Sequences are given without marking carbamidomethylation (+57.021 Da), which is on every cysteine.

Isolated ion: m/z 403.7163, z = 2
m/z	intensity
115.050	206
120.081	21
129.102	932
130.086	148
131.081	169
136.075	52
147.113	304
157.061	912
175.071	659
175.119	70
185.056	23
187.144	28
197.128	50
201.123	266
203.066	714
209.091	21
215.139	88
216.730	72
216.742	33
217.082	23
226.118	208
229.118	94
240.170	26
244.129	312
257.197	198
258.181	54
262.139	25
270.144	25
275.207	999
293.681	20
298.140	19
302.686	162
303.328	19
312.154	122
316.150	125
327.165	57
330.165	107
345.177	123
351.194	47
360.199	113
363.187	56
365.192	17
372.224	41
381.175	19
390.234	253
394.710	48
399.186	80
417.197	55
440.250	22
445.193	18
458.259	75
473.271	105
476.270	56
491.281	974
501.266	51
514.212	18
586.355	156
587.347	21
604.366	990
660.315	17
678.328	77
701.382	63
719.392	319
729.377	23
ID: SDLTDKK (confidence 0.99)
Calculated monoisotopic mass: 805.4181 Da
Precursor error: -0.1 ppm
Intensity explained: 80%
Measured neutral mass: 805.418 Da
Specificity: one end was not made by the enzyme
Order taken from the database: none
Peaks accounted for: y1 147.113, y2 275.207, y3 390.234, y4 491.281, y5 604.366, y5^2+ 302.686, y6 719.392, y6^2+ 360.199, b2 203.066, b3 316.150, b4 417.197, b6 660.315, y1-H2O 129.102, y1-NH3 130.086, y2-H2O 257.197, y2-NH3 258.181, y3-H2O 372.224, y4-H2O 473.271, y5-H2O 586.355, y5-H2O^2+ 293.681, y6-H2O 701.382, y6-H2O^2+ 351.194, b2-H2O 185.056, b3-H2O 298.140, b4-H2O 399.186, b5-H2O 514.212, a2 175.071, precursor-H2O^2+ 394.710, internal-LT-CO 187.144, internal-LT-H2O 197.128, internal-DL-CO 201.123, internal-LT 215.139, internal-TD 217.082, internal-DL 229.118, internal-DK 244.129, internal-DLT-H2O 312.154, internal-TDK-H2O 327.165, internal-DLT 330.165, internal-TDK 345.177, internal-DLTD 445.193, internal-LTDK 458.259

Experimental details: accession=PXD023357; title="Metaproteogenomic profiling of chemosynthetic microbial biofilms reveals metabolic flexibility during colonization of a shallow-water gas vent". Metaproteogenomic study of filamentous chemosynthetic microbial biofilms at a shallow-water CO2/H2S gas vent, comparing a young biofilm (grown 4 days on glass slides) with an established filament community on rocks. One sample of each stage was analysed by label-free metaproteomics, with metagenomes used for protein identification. Sample details: organism: microbial mat metagenome (Epsilon- and Gammaproteobacteria); material: filamentous microbial biofilm; setting: shallow-water marine gas vent, about 3 m depth; extract: total protein, Laemmli buffer and urea, in-gel trypsin digest; method: label-free nanoLC-MS/MS, C18, Q Exactive HF, data-dependent acquisition. The protease used was trypsin.